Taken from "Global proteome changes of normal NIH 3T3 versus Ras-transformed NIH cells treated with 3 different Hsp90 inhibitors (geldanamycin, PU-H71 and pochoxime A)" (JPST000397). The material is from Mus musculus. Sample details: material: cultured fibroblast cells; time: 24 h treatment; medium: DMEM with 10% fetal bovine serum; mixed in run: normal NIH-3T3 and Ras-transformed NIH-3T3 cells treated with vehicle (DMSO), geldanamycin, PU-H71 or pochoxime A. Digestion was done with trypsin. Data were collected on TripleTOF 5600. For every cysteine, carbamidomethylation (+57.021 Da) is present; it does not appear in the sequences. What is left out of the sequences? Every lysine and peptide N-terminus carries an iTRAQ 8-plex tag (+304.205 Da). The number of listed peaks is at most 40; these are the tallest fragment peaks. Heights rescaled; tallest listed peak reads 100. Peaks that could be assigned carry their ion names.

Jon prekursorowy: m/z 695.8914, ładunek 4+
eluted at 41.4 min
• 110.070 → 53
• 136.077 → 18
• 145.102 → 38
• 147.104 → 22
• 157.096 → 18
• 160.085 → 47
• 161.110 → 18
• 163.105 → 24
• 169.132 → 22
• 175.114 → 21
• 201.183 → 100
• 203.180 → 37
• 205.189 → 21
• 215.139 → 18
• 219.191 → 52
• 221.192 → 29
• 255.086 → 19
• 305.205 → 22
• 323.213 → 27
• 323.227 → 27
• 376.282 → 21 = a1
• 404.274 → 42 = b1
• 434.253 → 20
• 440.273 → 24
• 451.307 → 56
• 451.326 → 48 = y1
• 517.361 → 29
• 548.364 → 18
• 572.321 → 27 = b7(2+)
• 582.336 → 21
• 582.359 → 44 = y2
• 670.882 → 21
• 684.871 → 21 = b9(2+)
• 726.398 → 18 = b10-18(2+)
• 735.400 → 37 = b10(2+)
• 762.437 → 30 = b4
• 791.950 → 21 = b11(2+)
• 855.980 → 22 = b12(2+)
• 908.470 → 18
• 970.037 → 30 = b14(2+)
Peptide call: VQTERPQPQTLQLDFLMK (0.99)
Mods: only the fixed ones
Theoretical neutral mass: 2779.5516 Da
Explained intensity: 30%
Source protein: Dynactin subunit 6 (Dctn6, Q9WUB4)
Organism: Mus musculus
Precursor neutral mass: 2779.536 Da
Residues the ladder does not order: Q2-E4, R5-Q7, P8-Q9, L13-D14, F15-L16